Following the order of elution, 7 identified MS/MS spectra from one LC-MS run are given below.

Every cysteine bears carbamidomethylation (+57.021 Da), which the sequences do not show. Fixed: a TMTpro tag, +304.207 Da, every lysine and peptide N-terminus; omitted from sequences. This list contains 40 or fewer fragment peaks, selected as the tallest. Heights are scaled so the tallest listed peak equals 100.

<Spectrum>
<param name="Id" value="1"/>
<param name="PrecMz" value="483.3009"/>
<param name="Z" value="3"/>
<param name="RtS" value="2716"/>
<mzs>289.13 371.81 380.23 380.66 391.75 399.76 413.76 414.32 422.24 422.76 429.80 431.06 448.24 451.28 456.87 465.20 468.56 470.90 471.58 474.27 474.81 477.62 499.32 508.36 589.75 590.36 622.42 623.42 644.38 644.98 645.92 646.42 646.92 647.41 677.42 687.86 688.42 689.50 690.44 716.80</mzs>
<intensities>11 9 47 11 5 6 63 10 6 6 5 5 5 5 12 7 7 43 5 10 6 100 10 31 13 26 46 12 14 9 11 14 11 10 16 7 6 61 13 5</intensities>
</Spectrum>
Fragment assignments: y1 +K = 451.28 | y2 +G = 508.36 | y3 +N = 622.42 | y4++ +H = 380.23 | y5++ +V = 429.80 | b3 +TIA = 590.36 | b4 +V = 689.50 | b5++ +H = 413.76 | b6++ +N = 470.90 | b7++ +G = 499.32 | precursor-H2O+++ = 477.62 | y3 M+1 = 623.42 | b4 M+1 = 690.44
Peptide: TIAVHNGK
How sure: near certain
Bonds covered: 5 of 7; Species: Streptomyces formicae; Specificity: one end was not made by the enzyme; Order not shown by the fragments: T1-A3

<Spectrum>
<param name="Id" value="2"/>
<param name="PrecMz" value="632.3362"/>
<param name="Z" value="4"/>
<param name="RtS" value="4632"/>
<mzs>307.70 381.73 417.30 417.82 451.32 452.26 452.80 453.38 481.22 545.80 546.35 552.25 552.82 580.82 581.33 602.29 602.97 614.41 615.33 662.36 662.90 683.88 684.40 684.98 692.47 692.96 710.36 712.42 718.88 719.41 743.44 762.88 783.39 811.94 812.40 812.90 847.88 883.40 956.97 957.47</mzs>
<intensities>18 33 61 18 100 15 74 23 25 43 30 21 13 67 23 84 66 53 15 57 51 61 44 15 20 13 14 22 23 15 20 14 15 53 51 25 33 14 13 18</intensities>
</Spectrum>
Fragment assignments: y1 +K = 451.32 | y2 +Y = 614.41 | y2++ = 307.70 | y3 +E = 743.44 | y7++ = 552.25 | y8++ +G = 580.82 | y9++ +Y = 662.36 | y10++ +L = 718.88 | y11++ +E = 783.39 | y12++ +G = 811.94 | b9++ = 545.80 | b10++ +L = 602.29 | b11++ +Y = 683.88 | b12++ +G = 712.42 | b13++ +T = 762.88 | b17++ = 957.47 | y13++ or b15-H2O++ = 847.88 | y1 M+1 = 452.26 | y2 M+1 = 615.33
Peptide: N[Deamidated]GTLAAAGELYGTTSAEYK
How sure: very likely
Bonds covered: 10 of 18; Species: Streptomyces formicae; Order not shown by the fragments: N1-A7, T14-A16

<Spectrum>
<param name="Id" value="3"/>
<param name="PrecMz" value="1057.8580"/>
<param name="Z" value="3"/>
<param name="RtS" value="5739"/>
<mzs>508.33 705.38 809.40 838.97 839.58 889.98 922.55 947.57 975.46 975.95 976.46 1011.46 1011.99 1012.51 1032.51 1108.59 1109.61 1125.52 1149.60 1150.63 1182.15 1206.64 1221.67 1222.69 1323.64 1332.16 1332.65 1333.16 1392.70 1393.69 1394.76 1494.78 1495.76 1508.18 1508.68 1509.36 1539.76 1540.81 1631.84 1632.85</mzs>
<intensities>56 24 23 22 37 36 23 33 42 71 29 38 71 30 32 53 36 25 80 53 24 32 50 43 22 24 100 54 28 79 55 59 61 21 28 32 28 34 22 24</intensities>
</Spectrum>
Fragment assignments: y4 = 508.33 | y7 +SVD = 809.40 | y8 +L = 922.55 | y10 +GE = 1108.59 | y11 +I = 1221.67 | y13 +GD = 1393.69 | y14 +T = 1494.78 | y15 +H = 1631.84 | y18++ +GWF = 1011.99 | b6 = 947.57 | b8 +SD = 1149.60 | b9 +G = 1206.64 | b10 +W = 1392.70 | b11 +F = 1539.76 | b12++ +H = 838.97 | b15++ +TGD = 975.95 | b18++ +IGE = 1125.52 | b22++ = 1332.16 | b4 or y6-NH3 = 705.38 | b22-H2O++ or b22-NH3++ = 1323.64 | y10 M+1 = 1109.61 | b8 M+1 = 1150.63 | y11 M+1 = 1222.69 | y13 M+1 = 1394.76 | y14 M+1 = 1495.76 | y15 M+1 = 1632.85
Peptide: TAEVLESDGWFHTGDIGELSVDGYLR picked at isotope +1
How sure: near certain
Bonds covered: 12 of 25; Species: Streptomyces formicae; Order not shown by the fragments: T1-E6, S7-D8, G14-D15, G17-E18, S20-D22, G23-R26

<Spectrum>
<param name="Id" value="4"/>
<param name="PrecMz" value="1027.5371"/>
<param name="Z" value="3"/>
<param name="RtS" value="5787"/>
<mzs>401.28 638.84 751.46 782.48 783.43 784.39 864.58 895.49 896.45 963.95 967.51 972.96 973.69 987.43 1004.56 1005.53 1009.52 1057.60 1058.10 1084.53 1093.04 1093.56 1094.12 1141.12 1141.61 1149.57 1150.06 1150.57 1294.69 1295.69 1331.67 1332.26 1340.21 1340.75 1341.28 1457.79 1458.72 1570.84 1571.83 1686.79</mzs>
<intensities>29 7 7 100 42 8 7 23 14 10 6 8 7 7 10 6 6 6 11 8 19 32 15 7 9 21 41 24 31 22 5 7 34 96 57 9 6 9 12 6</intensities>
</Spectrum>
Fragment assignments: y3 +PER = 401.28 | y7 = 782.48 | y8 +L = 895.49 | b4 = 751.46 | b5 +L = 864.58 | b9 = 1294.69 | b10 +Y = 1457.79 | b11 +L = 1570.84 | b15++ = 972.96 | b17++ +LG = 1057.60 | b18++ +A = 1093.04 | b19++ +L = 1150.06 | b23++ = 1340.21 | b15-H2O++ or b15-NH3++ = 963.95 | b18-H2O++ or b18-NH3++ = 1084.53 | y7 M+1 = 783.43 | y8 M+1 = 896.45 | b9 M+1 = 1295.69 | b10 M+1 = 1458.72
Peptide: AEFVLDDTVYLDGNSLGALPANVPER picked at isotope +1
How sure: very likely
Bonds covered: 10 of 25; Species: Streptomyces formicae; Order not shown by the fragments: A1-V4, D6-V9, D12-S15, L16-G17, P20-V23, P24-R26

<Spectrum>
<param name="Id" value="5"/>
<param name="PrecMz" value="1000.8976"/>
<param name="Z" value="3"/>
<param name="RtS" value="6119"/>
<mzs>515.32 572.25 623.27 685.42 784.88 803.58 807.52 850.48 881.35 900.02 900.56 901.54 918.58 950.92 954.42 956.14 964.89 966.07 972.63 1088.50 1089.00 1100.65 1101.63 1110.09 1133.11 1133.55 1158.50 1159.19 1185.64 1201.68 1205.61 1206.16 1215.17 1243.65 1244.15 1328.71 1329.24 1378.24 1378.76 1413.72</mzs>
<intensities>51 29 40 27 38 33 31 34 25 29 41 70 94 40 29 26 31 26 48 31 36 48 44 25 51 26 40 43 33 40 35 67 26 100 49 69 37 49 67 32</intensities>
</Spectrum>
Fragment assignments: y5 = 515.32 | y6 +G = 572.25 | y7 +L = 685.42 | y9 +DT = 901.54 | y10 +A = 972.63 | y12 +GA = 1100.65 | y13 +T = 1201.68 | y17++ = 807.52 | y21++ = 964.89 | b5 = 803.58 | b6 +D = 918.58 | b9 +PGL = 1185.64 | b15++ = 850.48 | b16++ +V = 900.02 | b17++ +T = 950.92 | b22++ = 1158.50 | b24++ +LG = 1243.65 | b26++ +GL = 1328.71 | b27++ +V = 1378.24 | y15 or b28++ = 1413.72
Peptide: QSLVADPGLGSGTVLVTGAADTLGGLVAR picked at isotope +1
How sure: near certain
Bonds covered: 15 of 28; Species: Streptomyces formicae; Order not shown by the fragments: Q1-A5, P7-G8, G10-G12, T13-L15, G18-A19, D21-T22, G25-L26, A28-R29

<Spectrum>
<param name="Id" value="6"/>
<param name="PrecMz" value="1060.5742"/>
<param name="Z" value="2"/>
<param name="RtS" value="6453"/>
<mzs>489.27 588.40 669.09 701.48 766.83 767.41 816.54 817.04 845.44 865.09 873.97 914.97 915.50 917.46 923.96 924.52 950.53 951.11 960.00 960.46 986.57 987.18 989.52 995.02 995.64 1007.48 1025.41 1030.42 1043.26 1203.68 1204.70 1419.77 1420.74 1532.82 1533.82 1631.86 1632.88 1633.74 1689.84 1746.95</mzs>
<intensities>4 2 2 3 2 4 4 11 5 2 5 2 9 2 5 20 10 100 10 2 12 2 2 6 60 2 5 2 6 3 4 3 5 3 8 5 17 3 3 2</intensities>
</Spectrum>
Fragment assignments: y6 = 489.27 | y7 +V = 588.40 | y8 +I = 701.48 | y10 +SE = 917.46 | b8 = 1203.68 | b10 +SE = 1419.77 | b11 +I = 1532.82 | b12 +V = 1631.86 | b5-NH3 = 816.54
Peptide: QADITQEISEIVGGTAAL
How sure: very likely
Bonds covered: 4 of 17; Species: Streptomyces formicae; Specificity: one end was not made by the enzyme; Order not shown by the fragments: Q1-I8, S9-E10, G13-L18

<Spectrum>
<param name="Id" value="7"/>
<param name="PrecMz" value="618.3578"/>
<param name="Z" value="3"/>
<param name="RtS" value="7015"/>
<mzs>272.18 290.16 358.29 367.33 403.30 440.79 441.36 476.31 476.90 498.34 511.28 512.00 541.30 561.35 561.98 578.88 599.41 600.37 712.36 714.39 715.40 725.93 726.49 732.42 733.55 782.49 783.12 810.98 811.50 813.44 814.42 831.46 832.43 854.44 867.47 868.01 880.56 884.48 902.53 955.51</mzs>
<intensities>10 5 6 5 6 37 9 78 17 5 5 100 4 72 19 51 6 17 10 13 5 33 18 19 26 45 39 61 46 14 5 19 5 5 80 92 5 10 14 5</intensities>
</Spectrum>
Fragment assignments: y3 +GLT = 290.16 | y4 +L = 403.30 | y7 +DDV = 732.42 | y8 +V = 831.46 | y9 +A = 902.53 | b4 = 733.55 | b5 +F = 880.56 | b7++ +AA = 512.00 | b8++ +V = 561.35 | b11++ +DDV = 725.93 | b12++ +L = 782.49 | b13++ +G = 810.98 | b14++ +L = 867.47 | y3-H2O = 272.18 | y6-H2O = 599.41 | y7-H2O = 714.39 | y8-H2O = 813.44 | y9-H2O = 884.48 | y10-H2O = 955.51 | y7-H2O M+1 = 715.40 | y8-H2O M+1 = 814.42 | y8 M+1 = 832.43
Peptide: TITLFAAVDDVLGLT
How sure: very likely
Bonds covered: 9 of 14; Species: Streptomyces formicae; Specificity: one end was not made by the enzyme; Order not shown by the fragments: T1-L4, D9-V11

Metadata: The biological material was derived from Streptomyces formicae. Sample details: material: whole-cell biomass; medium: SFM agar; time: 5 days growth. Peptides were generated by digestion with trypsin. Measured on Orbitrap Eclipse (CID). The fragment scans are low resolution (about ±0.5 m/z).